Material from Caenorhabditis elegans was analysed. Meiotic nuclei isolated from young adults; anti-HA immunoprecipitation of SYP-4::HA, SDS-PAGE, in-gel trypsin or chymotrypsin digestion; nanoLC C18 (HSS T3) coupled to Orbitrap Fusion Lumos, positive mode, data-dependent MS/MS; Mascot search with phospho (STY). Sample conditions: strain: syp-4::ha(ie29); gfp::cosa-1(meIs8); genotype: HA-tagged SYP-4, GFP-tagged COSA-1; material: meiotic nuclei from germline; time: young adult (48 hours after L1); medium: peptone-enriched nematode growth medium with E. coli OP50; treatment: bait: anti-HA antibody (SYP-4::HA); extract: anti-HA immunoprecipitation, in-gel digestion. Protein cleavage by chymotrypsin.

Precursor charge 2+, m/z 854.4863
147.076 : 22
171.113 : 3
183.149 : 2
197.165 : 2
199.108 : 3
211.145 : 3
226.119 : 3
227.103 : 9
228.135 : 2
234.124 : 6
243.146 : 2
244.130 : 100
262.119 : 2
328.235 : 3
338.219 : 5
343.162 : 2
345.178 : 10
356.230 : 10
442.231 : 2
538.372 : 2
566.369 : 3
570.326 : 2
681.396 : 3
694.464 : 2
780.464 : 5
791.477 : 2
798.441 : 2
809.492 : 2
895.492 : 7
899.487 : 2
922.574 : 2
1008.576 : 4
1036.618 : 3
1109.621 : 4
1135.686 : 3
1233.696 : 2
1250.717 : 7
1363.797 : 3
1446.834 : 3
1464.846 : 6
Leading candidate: KNIPIKDLNVDITPQ [very strong]
Mods: none
Monoisotopic mass: 1706.9567 Da
Mass error: +0.8 ppm
Explained intensity: 87%
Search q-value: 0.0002
From protein: Electron transfer flavoprotein subunit beta (etfb-1, Q9TXI4)
Cleavage: one end was not made by the enzyme
Order not shown by the fragments: K1-N2, P4-I5
Marked peaks: 147.076 y1, 171.113 internal-TP-CO, 183.149 internal-IP-CO, 199.108 internal-TP, 211.145 internal-IP, 226.119 b2-NH3, 227.103 y2-NH3, 228.135 internal-NI, 243.146 b2, 244.130 y2, 328.235 a3, 338.219 b3-H2O, 343.162 internal-DLN, 345.178 y3, 356.230 b3, 442.231 internal-DLNV, 538.372 a5, 566.369 b5, 681.396 internal-PIKDLN, 694.464 b6, 791.477 b7-H2O, 809.492 b7, 899.487 y8, 922.574 b8, 1036.618 b9, 1135.686 b10, 1233.696 b11-NH3, 1250.717 b11, 1363.797 b12, 1446.834 b13-H2O, 1464.846 b13